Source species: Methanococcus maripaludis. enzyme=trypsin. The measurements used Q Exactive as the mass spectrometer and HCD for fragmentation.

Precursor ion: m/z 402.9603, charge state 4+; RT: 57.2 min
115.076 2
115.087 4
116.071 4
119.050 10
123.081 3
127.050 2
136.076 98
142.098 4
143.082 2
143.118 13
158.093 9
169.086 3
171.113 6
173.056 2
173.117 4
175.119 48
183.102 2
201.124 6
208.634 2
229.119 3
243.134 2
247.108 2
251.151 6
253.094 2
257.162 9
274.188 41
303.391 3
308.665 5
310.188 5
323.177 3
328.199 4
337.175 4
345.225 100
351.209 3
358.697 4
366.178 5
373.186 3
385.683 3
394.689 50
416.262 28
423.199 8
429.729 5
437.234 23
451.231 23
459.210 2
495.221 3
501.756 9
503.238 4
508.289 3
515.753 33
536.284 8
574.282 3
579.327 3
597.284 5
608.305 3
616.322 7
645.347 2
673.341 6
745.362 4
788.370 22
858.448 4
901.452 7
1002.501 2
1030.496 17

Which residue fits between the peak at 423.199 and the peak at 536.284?
Subtraction gives 113.085, which matches the residue mass of leucine or isoleucine (L/I) (113.084).

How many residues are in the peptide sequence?
The peptide is 14 residues long.

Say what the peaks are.
115.087 (int. AA-CO), 136.076 (imm. Y), 143.082 (int. AA), 143.118 (int. AV-CO), 158.093 (y1-NH3), 171.113 (int. AV), 173.056 (b2), 173.117 (y3 2+), 175.119 (y1), 201.124 (int. DI-CO), 208.634 (y4 2+), 229.119 (int. DI), 243.134 (int. LE), 251.151 (int. IH), 253.094 (int. HD), 257.162 (y2-NH3), 274.188 (y2), 328.199 (y3-NH3), 337.175 (b6 2+), 345.225 (y3), 366.178 (int. DIH), 385.683 (b7-H2O 2+), 394.689 (b7 2+), 416.262 (y4), 423.199 (b4), 451.231 (b8 2+), 495.221 (int. HDLE), 503.238 (int. HLHD), 508.289 (a5), 515.753 (b9 2+), 536.284 (b5), 579.327 (y5), 597.284 (b10 2+), 645.347 (a6), 673.341 (b6), 788.370 (b7), 901.452 (b8), 1002.501 (a9), 1030.496 (b9)

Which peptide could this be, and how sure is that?
GDIHLHDLEYAAVR - very strong

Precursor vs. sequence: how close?
Using the theoretical m/z of 402.9587, one obtains an error of +4.0 ppm.

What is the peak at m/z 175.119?
m/z 175.119 is due to y1, that is, the last residue (R), charge 1+.

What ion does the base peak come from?
The peak at m/z 345.225 is y3: the last 3 residues (AVR), charge 1+.